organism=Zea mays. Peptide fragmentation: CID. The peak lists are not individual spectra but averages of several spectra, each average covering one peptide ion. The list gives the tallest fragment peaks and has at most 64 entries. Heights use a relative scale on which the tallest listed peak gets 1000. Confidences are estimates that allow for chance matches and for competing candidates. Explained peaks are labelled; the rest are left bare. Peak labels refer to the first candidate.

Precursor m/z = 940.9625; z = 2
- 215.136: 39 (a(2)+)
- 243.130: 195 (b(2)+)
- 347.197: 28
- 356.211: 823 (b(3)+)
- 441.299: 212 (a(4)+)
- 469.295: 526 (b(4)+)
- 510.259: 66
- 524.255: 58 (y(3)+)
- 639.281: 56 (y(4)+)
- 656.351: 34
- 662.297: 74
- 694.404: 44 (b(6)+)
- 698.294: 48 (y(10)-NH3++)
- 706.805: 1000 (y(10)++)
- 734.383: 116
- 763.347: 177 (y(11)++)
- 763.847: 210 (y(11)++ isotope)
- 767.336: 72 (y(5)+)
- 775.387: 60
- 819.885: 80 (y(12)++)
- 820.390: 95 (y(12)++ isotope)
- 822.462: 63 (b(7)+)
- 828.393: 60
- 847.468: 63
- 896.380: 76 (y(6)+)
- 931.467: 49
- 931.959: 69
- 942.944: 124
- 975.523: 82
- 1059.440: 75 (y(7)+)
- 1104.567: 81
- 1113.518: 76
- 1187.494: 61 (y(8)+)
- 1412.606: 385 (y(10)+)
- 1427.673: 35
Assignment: IEIIPQQYEQDWYR
Confidence: 0.99
Theoretical neutral mass: 1879.9105 Da
Cleavages seen: 9 of 13
Order not shown by the fragments: I1-E2, P5-Q6, W12-R14